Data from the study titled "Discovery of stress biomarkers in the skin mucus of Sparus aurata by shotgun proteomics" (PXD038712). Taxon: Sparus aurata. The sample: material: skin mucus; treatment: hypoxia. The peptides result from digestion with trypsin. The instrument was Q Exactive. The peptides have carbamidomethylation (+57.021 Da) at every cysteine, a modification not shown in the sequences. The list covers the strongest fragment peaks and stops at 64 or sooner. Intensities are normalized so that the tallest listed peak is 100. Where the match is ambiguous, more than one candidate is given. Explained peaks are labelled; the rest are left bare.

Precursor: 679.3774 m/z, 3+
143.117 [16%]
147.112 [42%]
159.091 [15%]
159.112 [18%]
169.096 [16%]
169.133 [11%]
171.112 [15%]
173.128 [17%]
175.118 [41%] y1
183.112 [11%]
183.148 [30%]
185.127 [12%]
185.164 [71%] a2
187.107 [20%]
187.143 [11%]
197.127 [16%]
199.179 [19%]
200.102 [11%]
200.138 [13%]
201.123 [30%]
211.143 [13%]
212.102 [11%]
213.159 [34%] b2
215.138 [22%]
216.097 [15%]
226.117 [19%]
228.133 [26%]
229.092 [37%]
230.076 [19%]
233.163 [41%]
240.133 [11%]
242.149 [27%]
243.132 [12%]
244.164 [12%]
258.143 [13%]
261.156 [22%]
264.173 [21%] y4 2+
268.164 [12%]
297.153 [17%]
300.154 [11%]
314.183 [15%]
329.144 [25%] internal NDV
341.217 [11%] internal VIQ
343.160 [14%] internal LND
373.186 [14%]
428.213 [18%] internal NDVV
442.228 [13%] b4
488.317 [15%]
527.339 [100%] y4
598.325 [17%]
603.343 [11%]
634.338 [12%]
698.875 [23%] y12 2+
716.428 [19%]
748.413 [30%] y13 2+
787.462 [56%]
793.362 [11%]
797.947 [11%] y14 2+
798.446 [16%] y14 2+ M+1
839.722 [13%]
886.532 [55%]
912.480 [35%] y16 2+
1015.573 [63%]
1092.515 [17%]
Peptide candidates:
1. VLNDVVIQLLGDDDPRVR	90%
Modified residues: none
Molecular formula: C88H150N26O29
Calculated monoisotopic mass: 2035.1062 Da
Intensity explained: 32%
Cleavages seen: 6 of 17
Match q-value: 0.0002
Protein match: Huntingtin (HTT, A0A671YLK0)
Location: 853-870
Precursor neutral mass: 2035.110 Da
Residues the ladder does not order: V1-L2, N3-D4, I7-D14, P15-V17